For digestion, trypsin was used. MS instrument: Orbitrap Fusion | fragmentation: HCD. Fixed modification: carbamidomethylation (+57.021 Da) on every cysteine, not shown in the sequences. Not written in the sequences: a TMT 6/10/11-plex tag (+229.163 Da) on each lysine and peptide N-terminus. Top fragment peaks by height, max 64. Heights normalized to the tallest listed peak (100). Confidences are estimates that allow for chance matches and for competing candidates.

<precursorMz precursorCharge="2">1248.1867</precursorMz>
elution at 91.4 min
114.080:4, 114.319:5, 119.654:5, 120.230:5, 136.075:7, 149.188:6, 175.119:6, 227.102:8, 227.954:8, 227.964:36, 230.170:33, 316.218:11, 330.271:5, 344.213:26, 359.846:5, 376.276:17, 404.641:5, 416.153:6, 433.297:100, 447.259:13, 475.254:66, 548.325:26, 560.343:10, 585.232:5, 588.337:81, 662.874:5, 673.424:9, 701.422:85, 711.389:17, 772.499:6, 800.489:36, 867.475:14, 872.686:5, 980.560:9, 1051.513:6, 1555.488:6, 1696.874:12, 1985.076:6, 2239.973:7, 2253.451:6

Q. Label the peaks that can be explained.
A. 376.276 (y(1) +K), 433.297 (y(2) +G), 548.325 (y(3) +N[Deamidated]), 711.389 (y(4) +Y), 867.475 (y(6) +GV), 980.560 (y(7) +I), 344.213 (b(1) +N), 475.254 (b(2) +M), 588.337 (b(3) +I), 701.422 (b(4) +I), 800.489 (b(5) +V), 316.218 (a(1)), 447.259 (a(2)), 560.343 (a(3)), 673.424 (a(4)), 772.499 (a(5)), 227.102 (int(PE)), 136.075 (immonium Y), 230.170 (cleaved tag)

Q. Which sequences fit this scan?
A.
#1 NMIIVPEMTGSIIGVYN[Deamidated]GK | 0.99

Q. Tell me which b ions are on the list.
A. b1, b2, b3, b4 and b5.

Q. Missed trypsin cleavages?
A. Missed sites: 0.